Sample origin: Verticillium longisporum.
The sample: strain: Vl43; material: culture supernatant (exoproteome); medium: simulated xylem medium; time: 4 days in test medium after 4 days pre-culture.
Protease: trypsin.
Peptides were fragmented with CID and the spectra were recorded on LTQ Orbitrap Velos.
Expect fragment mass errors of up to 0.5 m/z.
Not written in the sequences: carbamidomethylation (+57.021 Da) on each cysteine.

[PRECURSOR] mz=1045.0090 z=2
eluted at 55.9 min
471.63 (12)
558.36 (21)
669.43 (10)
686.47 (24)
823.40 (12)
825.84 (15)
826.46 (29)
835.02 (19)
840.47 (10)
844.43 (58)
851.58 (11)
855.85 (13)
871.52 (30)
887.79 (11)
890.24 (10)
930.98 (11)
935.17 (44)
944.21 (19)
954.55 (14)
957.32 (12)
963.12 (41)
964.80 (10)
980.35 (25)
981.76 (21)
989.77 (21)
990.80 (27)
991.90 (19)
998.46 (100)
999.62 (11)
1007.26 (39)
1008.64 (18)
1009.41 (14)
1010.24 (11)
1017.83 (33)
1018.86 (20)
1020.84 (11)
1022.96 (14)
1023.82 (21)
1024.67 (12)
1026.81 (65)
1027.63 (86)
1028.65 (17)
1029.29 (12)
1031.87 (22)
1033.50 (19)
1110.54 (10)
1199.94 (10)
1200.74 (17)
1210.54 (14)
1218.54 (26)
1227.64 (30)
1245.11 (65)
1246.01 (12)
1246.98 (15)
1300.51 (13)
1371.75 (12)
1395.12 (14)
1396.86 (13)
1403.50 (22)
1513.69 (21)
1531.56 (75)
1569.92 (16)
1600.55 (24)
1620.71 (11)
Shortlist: {"TTPETDLICTLGTGASPLNAG": "90%"}
Mods: only the fixed ones
Chemical formula: C87H145N23O34S
Calculated monoisotopic mass: 2088.0045 Da
Bonds covered: 5 of 20
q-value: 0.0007
Termini: one end was not made by the enzyme
Stretches of unproven order: T1-I8, C9-T10, G12-T13, G14-A15, S16-G21
Annotated peaks: 558.36: y6+, 669.43: y8-NH3+, 686.47: y8+, 826.46: y10-H2O+, 844.43: y10+, 871.52: b8+, 957.32: y11+, 1218.54: y13+, 1227.64: b11-H2O+, 1403.50: b13+, 1513.69: b15-H2O+, 1531.56: b15+